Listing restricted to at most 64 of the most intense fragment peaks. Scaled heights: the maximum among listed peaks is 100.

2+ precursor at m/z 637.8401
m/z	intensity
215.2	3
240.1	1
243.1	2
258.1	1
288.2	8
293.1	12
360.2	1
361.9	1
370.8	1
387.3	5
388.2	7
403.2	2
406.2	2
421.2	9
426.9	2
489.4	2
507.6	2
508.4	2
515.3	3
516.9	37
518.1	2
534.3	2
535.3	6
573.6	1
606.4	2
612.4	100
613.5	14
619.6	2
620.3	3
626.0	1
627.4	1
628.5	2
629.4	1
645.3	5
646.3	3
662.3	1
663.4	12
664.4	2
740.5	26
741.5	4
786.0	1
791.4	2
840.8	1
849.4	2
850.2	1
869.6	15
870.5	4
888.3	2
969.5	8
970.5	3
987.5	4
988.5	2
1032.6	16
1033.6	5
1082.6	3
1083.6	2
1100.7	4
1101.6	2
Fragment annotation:
612.4: y5
516.9: y8^2+
740.5: y6
1032.6: y8
869.6: y7
613.5: y5 M+1
663.4: b5
288.2: y2
969.5: b8-H2O
388.2: b3-H2O
535.3: b4
1033.6: y8 M+1
645.3: b5-H2O
387.3: y3
741.5: y6 M+1
987.5: b8
1100.7: b9
215.2: a2
1082.6: b9-H2O
515.3: y4
243.1: b2
664.4: b5 M+1
988.5: b8 M+1
1101.6: b9 M+1
Match: EIYEQPQVLR
Certainty: 99%
Modified residues: none | Chemical formula: C57H91N15O18 | Intensity explained: 79% | Residues the ladder does not order: E1-I2

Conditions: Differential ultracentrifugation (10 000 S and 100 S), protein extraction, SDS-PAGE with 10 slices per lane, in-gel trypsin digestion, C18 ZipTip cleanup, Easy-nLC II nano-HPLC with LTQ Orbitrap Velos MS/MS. Sample details: run type: fraction series; organism: Methanosaeta and Candidatus Velamenicoccus archaeovorus (enrichment culture); material: cells; medium: methanogenic medium with limonene as carbon source; extract: 10 000 S pellet (10kS cells); fraction: gel slice 01. Proteins were cut into peptides with trypsin. Spectra were acquired by CID fragmentation; the instrument was LTQ Orbitrap Velos. Low-resolution MS/MS; allow 0.5 m/z on fragment masses.